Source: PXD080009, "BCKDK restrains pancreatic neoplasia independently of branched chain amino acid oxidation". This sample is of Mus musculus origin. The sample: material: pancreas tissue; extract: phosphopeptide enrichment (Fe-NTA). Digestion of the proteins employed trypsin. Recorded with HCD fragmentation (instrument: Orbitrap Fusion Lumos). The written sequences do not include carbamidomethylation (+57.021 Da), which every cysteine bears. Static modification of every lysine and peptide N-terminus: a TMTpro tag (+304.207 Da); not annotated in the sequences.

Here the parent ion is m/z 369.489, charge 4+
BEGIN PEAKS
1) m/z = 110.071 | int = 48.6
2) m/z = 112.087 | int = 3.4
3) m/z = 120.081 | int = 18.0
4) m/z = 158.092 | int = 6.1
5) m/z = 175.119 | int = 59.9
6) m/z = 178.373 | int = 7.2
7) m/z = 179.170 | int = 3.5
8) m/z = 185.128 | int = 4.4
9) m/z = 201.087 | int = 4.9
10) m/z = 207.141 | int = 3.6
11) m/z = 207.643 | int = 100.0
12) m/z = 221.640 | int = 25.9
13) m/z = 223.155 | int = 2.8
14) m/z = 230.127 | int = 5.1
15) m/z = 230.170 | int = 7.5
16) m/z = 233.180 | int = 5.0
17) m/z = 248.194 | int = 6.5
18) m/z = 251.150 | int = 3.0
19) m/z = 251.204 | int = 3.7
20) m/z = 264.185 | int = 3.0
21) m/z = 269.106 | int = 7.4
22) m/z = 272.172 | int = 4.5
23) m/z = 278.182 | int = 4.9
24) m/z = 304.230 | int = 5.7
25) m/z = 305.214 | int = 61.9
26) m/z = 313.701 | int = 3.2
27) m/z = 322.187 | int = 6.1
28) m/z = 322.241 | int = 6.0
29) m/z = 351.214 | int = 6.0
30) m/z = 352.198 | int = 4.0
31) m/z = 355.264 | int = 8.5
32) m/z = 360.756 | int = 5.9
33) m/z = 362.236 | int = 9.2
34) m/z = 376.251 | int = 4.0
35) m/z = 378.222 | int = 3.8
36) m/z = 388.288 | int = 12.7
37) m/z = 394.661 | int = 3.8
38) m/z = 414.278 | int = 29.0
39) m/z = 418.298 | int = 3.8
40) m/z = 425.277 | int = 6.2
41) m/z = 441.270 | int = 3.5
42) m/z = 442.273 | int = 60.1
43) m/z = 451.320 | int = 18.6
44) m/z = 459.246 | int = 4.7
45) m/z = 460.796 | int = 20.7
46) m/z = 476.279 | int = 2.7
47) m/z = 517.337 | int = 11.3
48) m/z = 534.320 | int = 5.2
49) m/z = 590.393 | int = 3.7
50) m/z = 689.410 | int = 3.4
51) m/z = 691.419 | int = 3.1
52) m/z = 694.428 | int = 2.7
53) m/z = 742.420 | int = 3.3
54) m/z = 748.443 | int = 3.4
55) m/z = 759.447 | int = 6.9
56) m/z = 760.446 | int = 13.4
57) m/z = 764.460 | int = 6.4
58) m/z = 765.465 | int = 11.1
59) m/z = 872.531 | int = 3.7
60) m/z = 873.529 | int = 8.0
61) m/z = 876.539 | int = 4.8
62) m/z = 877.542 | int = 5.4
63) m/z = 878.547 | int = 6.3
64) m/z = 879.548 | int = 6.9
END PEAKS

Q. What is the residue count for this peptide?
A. 7 amino acid residues.

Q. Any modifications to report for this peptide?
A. No modifications to list.

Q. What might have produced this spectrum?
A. HLAELKR
Estimated confidence: almost certain, 99%

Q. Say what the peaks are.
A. 110.071 imm H | 112.087 imm R-NH3 | 158.092 y1-NH3 | 175.119 y1 | 221.640 b1++ | 278.182 b2++ | 305.214 whole tag | 313.701 b3++ | 360.756 y3++ | 378.222 b4++ | 414.278 a1 | 425.277 y4++ | 442.273 b1 | 460.796 y5++ | 517.337 y6++ | 590.393 y2-NH3